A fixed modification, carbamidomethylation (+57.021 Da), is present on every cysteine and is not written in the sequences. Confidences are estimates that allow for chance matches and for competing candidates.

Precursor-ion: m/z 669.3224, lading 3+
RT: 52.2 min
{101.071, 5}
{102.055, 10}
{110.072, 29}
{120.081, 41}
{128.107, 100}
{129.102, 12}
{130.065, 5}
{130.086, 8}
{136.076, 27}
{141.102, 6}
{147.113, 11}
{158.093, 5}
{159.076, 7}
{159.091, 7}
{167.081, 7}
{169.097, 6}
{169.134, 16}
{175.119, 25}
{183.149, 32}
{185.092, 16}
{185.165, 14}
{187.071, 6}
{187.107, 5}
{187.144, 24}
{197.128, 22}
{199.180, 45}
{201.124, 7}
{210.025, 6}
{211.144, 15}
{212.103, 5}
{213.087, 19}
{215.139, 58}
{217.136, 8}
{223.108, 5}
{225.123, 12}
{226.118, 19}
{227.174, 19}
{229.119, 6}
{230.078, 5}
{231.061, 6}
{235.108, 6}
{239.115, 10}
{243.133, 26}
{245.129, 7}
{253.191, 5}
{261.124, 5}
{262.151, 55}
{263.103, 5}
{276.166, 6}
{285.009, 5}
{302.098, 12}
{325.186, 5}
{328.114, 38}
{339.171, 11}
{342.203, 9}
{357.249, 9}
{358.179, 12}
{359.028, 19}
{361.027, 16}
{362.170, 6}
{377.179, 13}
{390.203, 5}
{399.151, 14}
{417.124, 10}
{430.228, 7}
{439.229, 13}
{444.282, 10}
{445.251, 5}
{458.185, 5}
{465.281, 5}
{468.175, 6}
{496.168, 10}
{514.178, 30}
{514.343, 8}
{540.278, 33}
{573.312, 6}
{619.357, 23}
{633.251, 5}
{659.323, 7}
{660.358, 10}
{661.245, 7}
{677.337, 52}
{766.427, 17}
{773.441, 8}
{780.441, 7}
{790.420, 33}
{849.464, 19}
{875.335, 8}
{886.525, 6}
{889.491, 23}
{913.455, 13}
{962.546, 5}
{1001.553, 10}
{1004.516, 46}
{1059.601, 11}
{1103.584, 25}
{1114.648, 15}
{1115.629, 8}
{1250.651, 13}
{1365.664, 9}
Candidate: [+42.0106]-LSPDDADFVDVLHTYTR
Assignment confidence: confident, 99%
Runners-up: nothing close
Mods: acetylation on the N-terminus
Monoisotopic mass: 2004.9429 Da
Precursor error: +1.2 ppm
Backbone bonds with an ion: 11 of 16
Protein: Endothelial lipase (LIPG, Q9Y5X9)
Protein positions: 208-224
What each peak is: y1 (175.119), y2 (276.166), y3 (439.229), y4 (540.278), y5 (677.337), y5++ (339.171), y6 (790.420), y7 (889.491), y7++ (445.251), y8 (1004.516), y9 (1103.584), y10 (1250.651), b2 (243.133), y1-NH3 (158.093), y5-H2O (659.323), b2-H2O (225.123), a1 (128.107), a2 (215.139), internal-DDA (302.098), internal-PDD (328.114), internal-DFV (362.170), internal-PDDA (399.151), internal-DDAD (417.124), internal-PDDAD (514.178), internal-PDDADF (661.245), immonium H (110.072), immonium F (120.081), immonium Y (136.076)

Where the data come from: Taxon: Homo sapiens. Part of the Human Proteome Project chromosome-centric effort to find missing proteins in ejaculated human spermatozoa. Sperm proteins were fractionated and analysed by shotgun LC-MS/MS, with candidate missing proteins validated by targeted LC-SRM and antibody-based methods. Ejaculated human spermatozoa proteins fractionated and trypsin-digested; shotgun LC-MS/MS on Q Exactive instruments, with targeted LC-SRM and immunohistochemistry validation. Experimental condition: material: ejaculated spermatozoa. Digestion was done with trypsin. Frag. method: HCD.